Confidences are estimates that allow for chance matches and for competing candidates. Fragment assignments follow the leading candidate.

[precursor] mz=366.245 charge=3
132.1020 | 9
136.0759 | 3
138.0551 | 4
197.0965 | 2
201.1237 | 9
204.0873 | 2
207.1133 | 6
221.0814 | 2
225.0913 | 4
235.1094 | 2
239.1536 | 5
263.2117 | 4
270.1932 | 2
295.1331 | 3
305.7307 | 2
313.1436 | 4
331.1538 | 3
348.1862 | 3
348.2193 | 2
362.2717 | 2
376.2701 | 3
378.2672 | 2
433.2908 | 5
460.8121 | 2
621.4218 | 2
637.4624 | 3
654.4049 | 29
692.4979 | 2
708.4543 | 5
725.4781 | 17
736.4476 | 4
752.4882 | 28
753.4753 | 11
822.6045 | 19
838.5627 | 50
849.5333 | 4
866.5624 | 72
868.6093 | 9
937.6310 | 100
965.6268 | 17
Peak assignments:
132.1020  y1 +L
378.2672  y6++
868.6093  y7 +L
654.4049  b5
753.4753  b6 +V
866.5624  b7 +L
965.6268  b8 +V
736.4476  b6-NH3
849.5333  b7-NH3
201.1237  a2
725.4781  a6
838.5627  a7
937.6310  a8
Best candidate: DLLRRVLVL
Estimated confidence: toss-up, 60%
Competing matches: DILRRVLVL [long shot, 35%]
Mass alone cannot separate the I and L versions.
Measured neutral mass: 1095.713 Da

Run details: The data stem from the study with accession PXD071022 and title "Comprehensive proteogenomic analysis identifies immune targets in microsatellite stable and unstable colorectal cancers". Species: Homo sapiens. Conditions of this sample: material: primary tumor tissue (colon); clinical group: colorectal signet ring cell carcinoma; extract: HLA class I peptides (W6/32 immunoprecipitation). Take into account that no protease digestion was applied to these peptides. Spectrometer: Orbitrap Ascend.